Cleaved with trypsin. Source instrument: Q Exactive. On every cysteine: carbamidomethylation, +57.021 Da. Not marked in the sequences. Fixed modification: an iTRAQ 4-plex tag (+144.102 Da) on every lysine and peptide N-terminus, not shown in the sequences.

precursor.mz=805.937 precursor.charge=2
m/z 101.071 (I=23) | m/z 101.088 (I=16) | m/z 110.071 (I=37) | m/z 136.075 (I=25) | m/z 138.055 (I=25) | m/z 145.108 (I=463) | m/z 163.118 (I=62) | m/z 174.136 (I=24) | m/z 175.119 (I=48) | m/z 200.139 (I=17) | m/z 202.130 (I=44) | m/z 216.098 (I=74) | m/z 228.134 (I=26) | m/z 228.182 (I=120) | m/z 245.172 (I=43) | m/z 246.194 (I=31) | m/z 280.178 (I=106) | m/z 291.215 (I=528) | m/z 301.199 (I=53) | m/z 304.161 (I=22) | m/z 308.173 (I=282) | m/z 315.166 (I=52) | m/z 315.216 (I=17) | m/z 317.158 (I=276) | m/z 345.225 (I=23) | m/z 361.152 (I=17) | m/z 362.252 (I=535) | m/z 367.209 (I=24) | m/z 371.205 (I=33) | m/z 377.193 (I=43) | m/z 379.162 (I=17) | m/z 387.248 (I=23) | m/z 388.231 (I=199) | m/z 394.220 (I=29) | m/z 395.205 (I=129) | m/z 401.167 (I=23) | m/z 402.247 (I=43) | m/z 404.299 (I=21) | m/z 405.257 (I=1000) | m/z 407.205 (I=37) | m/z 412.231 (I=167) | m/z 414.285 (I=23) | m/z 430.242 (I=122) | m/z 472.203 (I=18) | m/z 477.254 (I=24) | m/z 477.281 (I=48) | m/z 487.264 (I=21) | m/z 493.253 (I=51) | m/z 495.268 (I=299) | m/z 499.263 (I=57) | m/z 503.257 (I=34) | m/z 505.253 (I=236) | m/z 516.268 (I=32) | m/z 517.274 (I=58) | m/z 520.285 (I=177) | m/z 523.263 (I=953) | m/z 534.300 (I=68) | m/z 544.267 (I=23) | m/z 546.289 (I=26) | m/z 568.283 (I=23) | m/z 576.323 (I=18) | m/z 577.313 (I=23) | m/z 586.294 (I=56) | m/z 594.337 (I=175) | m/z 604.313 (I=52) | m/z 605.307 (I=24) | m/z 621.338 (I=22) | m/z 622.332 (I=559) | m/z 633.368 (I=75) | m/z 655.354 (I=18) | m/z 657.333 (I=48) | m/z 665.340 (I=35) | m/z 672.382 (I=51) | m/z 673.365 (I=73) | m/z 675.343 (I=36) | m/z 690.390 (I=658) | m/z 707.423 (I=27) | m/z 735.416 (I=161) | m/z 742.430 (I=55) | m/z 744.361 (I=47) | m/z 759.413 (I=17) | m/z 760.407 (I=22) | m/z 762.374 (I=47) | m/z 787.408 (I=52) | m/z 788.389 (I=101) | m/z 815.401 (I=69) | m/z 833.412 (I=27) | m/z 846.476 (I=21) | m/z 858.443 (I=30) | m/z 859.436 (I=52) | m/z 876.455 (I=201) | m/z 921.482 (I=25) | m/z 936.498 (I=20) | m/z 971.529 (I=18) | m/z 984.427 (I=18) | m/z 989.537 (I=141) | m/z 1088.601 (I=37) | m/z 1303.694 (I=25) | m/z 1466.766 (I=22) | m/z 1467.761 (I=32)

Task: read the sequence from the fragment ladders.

The precursor ion at m/z 805.937 carries charge 2+, so its neutral mass is 1609.859 Da.

The y ions, taken from the C-terminus, build up from water plus a proton (19.018):
y1 291.215: +272.197 = K(+144.10)
y2 405.257: +114.042 = N
y3 520.285: +115.028 = D
y4 633.368: +113.083 = L/I
y5 690.390: +57.022 = G
y ion 876.455: +186.065 = a gap that fits W, or A + D, or E + G (order open)
y ion 989.537: +113.082 = L/I
y ion 1088.601: +99.064 = V
y ion 1303.694: +215.093 = a gap that fits N + T, or Q + S (order open)
Gap between the last y ion and the whole peptide (MH+): 307.17 = Y with the terminal +144.10

From a start of one proton (1.007), the b ions read from the N-terminal end:
b1 308.173: +307.166 = Y with the terminal +144.10
b2 395.205: +87.032 = S
b3 523.263: +128.058 = Q
b4 622.332: +99.069 = V
b5 735.416: +113.084 = L/I
b ion 921.482: +186.066 = a gap that fits W, or A + D, or E + G (order open)

Together the steps give YSQVL[186.066 Da]GLDNK, with each open stretch written as its mass. Read L as L or I.

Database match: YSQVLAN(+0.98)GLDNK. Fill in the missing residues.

Gap 186.066 -> AN(+0.98) (186.064)
The whole peptide comes to 1609.856 Da, against 1609.859 measured.

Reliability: very strong, 99%
Ion assignments:
y1 291.215
y2 405.257
y3 520.285
y4 633.368
y5 690.390
y7 876.455
y8 989.537
y8++ 495.268
y9 1088.601
y11 1303.694
b1 308.173
b2 395.205
b3 523.263
b4 622.332
b5 735.416
b7 921.482
y2-H2O 387.248
y2-NH3 388.231
y3-NH3 503.257
y5-H2O 672.382
y5-NH3 673.365
y6-H2O 787.408
y6-NH3 788.389
y7-H2O 858.443
y7-NH3 859.436
y8-H2O 971.529
b2-H2O 377.193
b3-H2O 505.253
b4-NH3 605.307
a1 280.178
a2 367.209
a4 594.337
a5 707.423
internal QV-CO 200.139
internal SQ 216.098
internal QV 228.134
internal SQV 315.166
internal N(+0.98)GLD 401.167
immonium Q 101.071
immonium Y 136.075
tag ion 145.108